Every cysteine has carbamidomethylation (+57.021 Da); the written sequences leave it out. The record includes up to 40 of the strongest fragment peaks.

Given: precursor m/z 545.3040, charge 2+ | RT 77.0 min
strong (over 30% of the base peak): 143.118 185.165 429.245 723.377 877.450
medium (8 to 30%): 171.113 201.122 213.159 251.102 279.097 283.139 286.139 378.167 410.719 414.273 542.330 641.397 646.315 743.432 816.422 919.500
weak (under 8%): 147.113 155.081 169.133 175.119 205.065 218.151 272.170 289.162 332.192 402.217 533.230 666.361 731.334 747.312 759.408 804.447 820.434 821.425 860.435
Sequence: AVDYVLPGQK
Match confidence: fairly high
Modifications: none
Theoretical neutral mass: 1088.5866 Da
Precursor error: +6.3 ppm
Intensity explained: 57%
Bonds covered: 7 of 9
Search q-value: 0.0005
Protein match: Uncharacterized protein (B9G79_04705, A0A1Z3N640)
Location: 232-241
Organism: Bdellovibrio bacteriovorus
Precursor neutral mass: 1088.593 Da
Fragment annotation:
* 147.113 = y1
* 332.192 = y3
* 429.245 = y4
* 542.330 = y5
* 641.397 = y6
* 171.113 = b2
* 286.139 = b3
* 143.118 = a2
* 155.081 = internal PG
* 185.165 = internal VL-CO
* 213.159 = internal VL
* 251.102 = internal DY-CO
* 279.097 = internal DY
* 283.139 = internal PGQ
* 378.167 = internal VDY

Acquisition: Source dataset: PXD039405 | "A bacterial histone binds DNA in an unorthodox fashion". The sample: organism: Bdellovibrio bacteriovorus; material: cells; extract: whole cell extract; method: Q Exactive, HCD, 120 min gradient. Peptides were produced with trypsin as the protease. The fragments were produced by HCD.